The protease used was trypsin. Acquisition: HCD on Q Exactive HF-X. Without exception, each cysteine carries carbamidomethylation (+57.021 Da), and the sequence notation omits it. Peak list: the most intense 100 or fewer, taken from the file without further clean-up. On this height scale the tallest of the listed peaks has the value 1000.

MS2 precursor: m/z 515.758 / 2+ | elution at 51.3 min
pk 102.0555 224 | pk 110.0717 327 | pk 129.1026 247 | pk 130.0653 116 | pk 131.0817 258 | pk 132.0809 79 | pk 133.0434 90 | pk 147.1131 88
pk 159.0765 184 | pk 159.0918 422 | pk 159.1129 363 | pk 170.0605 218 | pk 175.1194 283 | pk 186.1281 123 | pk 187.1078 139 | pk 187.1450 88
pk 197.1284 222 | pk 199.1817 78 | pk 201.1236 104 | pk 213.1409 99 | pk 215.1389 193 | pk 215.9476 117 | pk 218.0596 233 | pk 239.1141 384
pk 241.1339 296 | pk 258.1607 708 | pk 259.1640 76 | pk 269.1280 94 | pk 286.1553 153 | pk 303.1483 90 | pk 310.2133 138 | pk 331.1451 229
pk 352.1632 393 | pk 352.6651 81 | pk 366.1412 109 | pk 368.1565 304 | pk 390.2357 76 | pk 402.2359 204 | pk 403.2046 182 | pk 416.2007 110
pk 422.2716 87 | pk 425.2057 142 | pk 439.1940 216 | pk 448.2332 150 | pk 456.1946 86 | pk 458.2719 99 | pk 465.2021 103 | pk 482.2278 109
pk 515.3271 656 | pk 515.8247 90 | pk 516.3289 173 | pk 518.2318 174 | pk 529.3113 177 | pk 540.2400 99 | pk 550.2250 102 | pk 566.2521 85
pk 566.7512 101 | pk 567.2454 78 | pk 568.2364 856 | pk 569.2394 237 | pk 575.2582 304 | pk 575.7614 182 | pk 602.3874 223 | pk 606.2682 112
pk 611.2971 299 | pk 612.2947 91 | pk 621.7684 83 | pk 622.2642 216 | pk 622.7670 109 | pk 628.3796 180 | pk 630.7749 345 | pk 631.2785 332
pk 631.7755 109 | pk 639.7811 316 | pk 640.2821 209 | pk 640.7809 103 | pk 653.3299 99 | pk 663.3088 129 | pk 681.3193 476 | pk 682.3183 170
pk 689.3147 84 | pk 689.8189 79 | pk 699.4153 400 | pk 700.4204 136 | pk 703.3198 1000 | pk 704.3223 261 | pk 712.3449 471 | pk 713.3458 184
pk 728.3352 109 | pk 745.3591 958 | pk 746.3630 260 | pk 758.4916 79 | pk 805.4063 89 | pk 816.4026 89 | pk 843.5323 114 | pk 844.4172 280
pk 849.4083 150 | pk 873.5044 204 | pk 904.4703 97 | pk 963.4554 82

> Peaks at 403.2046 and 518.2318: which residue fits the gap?
Gap 115.0272: aspartate (D), residue mass 115.0269.

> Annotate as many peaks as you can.
175.1194 y1 +R; 403.2046 y3 +NN; 518.2318 y4 +D; 745.3591 y6 +NL; 286.1553 b2 +WV; 728.3352 y6-NH3; 258.1607 a2; 159.0918 W immonium; 259.1640 a2 isotope; 746.3630 y6 isotope

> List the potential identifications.
WVNLDNNR
Certainty: 99%
Likely co-fragmented peptide: THEAEIVEGENHTYCIR, 4+, precursor 515.24. Ions: 239.1141 b2; 368.1565 b3; 439.1940 b4; 448.2332 y3; 568.2364 b5; 611.2971 y4; 681.3193 b6; 712.3449 y5; 849.4083 y6